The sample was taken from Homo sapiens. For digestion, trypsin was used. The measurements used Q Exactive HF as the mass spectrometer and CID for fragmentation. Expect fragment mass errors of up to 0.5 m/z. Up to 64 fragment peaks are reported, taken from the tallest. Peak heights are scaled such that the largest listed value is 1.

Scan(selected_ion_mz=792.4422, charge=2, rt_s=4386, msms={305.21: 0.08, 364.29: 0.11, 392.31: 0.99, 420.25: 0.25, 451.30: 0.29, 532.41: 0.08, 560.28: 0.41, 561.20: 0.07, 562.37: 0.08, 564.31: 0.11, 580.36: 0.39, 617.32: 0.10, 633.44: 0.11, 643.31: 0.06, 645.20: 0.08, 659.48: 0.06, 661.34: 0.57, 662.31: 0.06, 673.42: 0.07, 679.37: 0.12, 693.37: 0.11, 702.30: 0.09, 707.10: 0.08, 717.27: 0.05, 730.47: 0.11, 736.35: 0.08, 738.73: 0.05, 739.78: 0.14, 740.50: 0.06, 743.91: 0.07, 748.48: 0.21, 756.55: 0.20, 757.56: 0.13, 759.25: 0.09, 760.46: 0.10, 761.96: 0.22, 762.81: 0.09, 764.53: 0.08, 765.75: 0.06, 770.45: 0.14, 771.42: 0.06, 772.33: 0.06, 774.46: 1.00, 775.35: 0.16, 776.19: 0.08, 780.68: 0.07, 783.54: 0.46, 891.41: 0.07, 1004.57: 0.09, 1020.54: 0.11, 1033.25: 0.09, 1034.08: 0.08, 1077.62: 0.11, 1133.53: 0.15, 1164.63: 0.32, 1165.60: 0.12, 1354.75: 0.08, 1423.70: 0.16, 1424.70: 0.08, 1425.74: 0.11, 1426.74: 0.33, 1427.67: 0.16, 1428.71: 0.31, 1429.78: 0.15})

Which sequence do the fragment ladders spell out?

Charge 2+ and m/z 792.4422 put the neutral mass of the precursor at 1582.870 Da.

From the C-terminus, the y series, with water plus one proton (19.018) as its origin:
y1 451.30: +432.28 = K(+304.21)
y2 580.36: +129.06 = E
y3 693.37: +113.01 = L/I
y? 1020.54: +327.17 = a gap of unknown composition
y? 1077.62: +57.08 = G
y? 1164.63: +87.01 = S
Whole peptide (MH+) minus the last y ion: 419.25 = D with the terminal +304.21

The b series goes from the N-terminus, and its starting value is a proton (1.007):
b1 420.25: +419.24 = D with the terminal +304.21
b3 564.31: +144.06 = a gap, perhaps G + S
b4 661.34: +97.03 = P
b6 891.41: +230.07 = a gap, perhaps D + D, or E + T, or M + V
b7 1004.57: +113.16 = L/I
b8 1133.53: +128.96 = E
From the final b ion to the whole peptide (MH+ minus water): 432.34 = K(+304.21)

That gives (tmtpro)-DSGP<gap 230.07>LEK(tmtpro); these steps do not settle the rest. Mass does not tell L from I, so L stands for either.

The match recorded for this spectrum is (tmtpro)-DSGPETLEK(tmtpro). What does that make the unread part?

230.07 Da is ET, whose residues add up to 230.090.
The peptide's calculated mass is 1582.870 Da.

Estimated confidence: 98%
Explained peaks: 451.30 (y1 +K(tmtpro)) | 580.36 (y2 +E) | 693.37 (y3 +L) | 1020.54 (y6 +PET) | 1077.62 (y7 +G) | 1164.63 (y8 +S) | 420.25 (b1 +(tmtpro)-D) | 564.31 (b3 +SG) | 661.34 (b4 +P) | 891.41 (b6 +ET) | 1004.57 (b7 +L) | 1133.53 (b8 +E) | 562.37 (y2-18) | 643.31 (b4-18) | 772.33 (b5-18) | 392.31 (a1) | 783.54 (prec-18(2+)) | 662.31 (b4 M+1) | 1165.60 (y8 M+1)